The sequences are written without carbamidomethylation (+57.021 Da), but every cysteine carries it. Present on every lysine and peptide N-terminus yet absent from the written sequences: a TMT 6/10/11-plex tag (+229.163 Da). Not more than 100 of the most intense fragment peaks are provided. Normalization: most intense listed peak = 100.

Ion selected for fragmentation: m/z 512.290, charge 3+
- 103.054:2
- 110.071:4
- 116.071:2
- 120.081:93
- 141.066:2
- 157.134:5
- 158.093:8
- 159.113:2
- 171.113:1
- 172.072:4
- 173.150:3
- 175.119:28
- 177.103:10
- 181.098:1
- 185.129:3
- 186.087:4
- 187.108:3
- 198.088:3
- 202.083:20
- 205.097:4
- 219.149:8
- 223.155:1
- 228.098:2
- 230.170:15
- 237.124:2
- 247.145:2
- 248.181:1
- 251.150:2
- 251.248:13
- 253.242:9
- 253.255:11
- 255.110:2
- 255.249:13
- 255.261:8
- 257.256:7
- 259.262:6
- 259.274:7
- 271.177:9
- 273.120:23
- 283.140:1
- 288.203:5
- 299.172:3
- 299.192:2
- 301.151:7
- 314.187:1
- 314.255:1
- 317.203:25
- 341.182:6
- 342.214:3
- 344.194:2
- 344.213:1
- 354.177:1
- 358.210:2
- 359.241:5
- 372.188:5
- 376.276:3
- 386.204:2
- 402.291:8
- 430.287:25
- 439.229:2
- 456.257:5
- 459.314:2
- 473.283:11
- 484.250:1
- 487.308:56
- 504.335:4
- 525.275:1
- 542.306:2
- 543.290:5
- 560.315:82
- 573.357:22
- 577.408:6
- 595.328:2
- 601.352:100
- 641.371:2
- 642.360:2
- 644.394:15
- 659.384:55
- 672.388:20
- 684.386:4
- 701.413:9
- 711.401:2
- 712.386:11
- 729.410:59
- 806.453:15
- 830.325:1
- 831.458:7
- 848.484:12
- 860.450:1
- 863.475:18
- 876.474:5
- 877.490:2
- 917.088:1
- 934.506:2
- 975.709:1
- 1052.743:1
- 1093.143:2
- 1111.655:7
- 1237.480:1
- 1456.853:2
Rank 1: SLGNAGFVSNAIR - almost certain
Elemental formula: C64[13C]4H112N19[15N]O20 | Calculated mass: 1533.8466 Da | Share of listed intensity explained: 84% | Bonds covered: 12 of 12 | Observed mass: 1533.848 Da | Order not fixed by the main ion series: none
Labelled peaks:
- 601.352: b4
- 120.081: immonium F
- 560.315: y5
- 729.410: b6
- 487.308: b3
- 659.384: y6
- 175.119: y1
- 317.203: b1
- 430.287: b2
- 273.120: SNA internal
- 573.357: a4
- 202.083: SN internal
- 672.388: b5
- 863.475: y8
- 230.170: whole tag
- 806.453: y7
- 644.394: a5
- 848.484: a7
- 712.386: b6-NH3
- 473.283: y4
- 177.103: GF-CO internal
- 271.177: y2-NH3
- 701.413: a6
- 402.291: a2
- 158.093: y1-NH3
- 219.149: FV-CO internal
- 301.151: VSN internal
- 157.134: AI-CO internal
- 288.203: y2
- 543.290: y5-NH3
- 359.241: y3
- 456.257: y4-NH3
- 372.188: VSNA internal
- 876.474: b7
- 172.072: GN internal
- 186.087: NA internal
- 205.097: GF internal
- 342.214: y3-NH3
- 185.129: AI internal
- 187.108: VS internal
- 299.172: NAI internal
- 641.371: y6-H2O
- 247.145: FV internal
- 542.306: y5-H2O
- 386.204: SNAI internal
- 459.314: a3
- 934.506: y9
- 159.113: VS-CO internal
- 711.401: b6-H2O
- 255.110: SNA-H2O internal
- 642.360: y6-NH3
- 171.113: LG internal
- 283.140: VSN-H2O internal

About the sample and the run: The sample is from Mytilus galloprovincialis. The sample: material: oocytes; multiplexed conditions: seawater control, DMSO 1.5 M, ethylene glycol 1.5 M, each cryoprotectant with flash freezing or monitored slow freezing; fraction: 6. Proteolysis was carried out with trypsin. Data were collected on LTQ Orbitrap Elite.